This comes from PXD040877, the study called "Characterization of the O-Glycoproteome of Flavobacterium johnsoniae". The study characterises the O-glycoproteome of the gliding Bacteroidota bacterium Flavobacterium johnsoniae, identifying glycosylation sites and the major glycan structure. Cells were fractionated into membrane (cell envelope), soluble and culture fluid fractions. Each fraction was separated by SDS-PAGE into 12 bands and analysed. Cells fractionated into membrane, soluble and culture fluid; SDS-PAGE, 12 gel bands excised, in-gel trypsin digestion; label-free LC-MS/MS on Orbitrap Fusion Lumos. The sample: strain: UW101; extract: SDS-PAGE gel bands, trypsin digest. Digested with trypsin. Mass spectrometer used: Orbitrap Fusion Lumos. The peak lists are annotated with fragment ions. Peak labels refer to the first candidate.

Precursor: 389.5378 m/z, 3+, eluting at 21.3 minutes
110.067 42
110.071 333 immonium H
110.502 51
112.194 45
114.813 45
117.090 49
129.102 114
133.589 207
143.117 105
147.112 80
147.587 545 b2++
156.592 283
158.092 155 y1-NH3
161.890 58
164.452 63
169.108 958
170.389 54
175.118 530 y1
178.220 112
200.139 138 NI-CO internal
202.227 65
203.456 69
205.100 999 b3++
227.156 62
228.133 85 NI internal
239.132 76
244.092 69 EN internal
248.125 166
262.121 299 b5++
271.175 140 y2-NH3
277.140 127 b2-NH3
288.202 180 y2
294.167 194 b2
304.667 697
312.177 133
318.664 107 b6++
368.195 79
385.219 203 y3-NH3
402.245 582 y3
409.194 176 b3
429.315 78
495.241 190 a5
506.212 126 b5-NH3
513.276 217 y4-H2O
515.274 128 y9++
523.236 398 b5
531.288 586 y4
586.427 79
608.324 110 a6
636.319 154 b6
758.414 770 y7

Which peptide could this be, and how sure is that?
HRN[+0.9840]GGLENIR [99%]

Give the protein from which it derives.
Replicative DNA helicase (Fjoh_0041, A5FNY6), residues 444 to 453.